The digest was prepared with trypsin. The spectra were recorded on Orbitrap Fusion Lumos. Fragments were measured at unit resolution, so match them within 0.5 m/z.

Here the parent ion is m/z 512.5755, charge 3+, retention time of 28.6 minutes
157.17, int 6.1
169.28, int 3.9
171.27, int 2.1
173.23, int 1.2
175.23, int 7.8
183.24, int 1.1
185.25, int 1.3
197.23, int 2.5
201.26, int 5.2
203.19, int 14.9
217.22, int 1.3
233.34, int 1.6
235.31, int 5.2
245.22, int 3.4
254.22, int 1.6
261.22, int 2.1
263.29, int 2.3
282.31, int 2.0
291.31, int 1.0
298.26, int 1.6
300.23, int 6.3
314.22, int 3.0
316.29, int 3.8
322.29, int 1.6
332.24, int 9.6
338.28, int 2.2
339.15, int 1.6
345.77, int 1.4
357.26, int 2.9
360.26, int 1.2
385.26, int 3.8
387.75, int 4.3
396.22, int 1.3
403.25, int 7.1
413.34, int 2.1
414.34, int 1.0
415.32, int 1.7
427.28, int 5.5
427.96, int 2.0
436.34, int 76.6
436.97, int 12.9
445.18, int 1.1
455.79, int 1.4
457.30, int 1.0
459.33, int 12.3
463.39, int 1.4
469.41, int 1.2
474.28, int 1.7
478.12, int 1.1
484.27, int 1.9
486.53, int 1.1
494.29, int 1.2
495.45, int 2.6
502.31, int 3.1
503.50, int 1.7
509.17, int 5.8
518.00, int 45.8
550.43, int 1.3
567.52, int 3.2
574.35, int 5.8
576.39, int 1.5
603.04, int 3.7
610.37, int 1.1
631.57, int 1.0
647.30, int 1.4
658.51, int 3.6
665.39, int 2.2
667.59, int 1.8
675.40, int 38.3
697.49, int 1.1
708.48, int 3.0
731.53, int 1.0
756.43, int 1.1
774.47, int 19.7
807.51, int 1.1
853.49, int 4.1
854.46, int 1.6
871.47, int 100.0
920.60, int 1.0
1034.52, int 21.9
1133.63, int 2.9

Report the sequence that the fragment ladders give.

The precursor has m/z 512.5755 and charge 3+, which gives a neutral mass of 1534.705 Da.

Beginning at water plus a proton (19.018), read the y ions from the C-terminus:
y1 175.23: +156.21 = R
y3 459.33: +284.10 = maybe F + H, or H + M(+15.99), or K/Q + R; order not shown
y4 574.35: +115.02 = D
y5 675.40: +101.05 = T
y6 774.47: +99.07 = V
y7 871.47: +97.00 = P
y8 1034.52: +163.05 = Y
y9 1133.63: +99.11 = V
Difference between MH+ and the last y ion: 402.08 = an unassigned stretch

The b series goes from the N-terminus, and its starting value is a proton (1.007):
b2 203.19: +202.18 = maybe A + M, or D + S, or T + T; order not shown
b3 332.24: +129.05 = E
b4 403.25: +71.01 = A
b5 502.31: +99.06 = V
b6 665.39: +163.08 = Y

Sequence with mass gaps: <gap 202.18>EAVYPVTD<gap 284.10>R.

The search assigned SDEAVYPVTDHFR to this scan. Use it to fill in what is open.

SD accounts for the 202.18 gap (calc. 202.059).
HF accounts for the 284.10 gap (calc. 284.127).
Its calculated mass is 1534.705 Da, and the precursor gives 1534.705.

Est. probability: 99%
Annotation:
| m/z | ion |
|---|---|
| 157.17 | y1-H2O |
| 175.23 | y1 |
| 203.19 | b2 |
| 314.22 | b3-H2O |
| 332.24 | b3 |
| 338.28 | y5^2+ |
| 385.26 | b4-H2O |
| 387.75 | y6^2+ |
| 403.25 | b4 |
| 427.28 | y7-H2O^2+ |
| 436.34 | y7^2+ |
| 459.33 | y3 |
| 502.31 | b5 |
| 518.00 | y8^2+ |
| 567.52 | y9^2+ |
| 574.35 | y4 |
| 603.04 | y10^2+ |
| 665.39 | b6 |
| 675.40 | y5 |
| 774.47 | y6 |
| 853.49 | y7-H2O |
| 854.46 | y7-H2O isotope |
| 871.47 | y7 |
| 1034.52 | y8 |
| 1133.63 | y9 |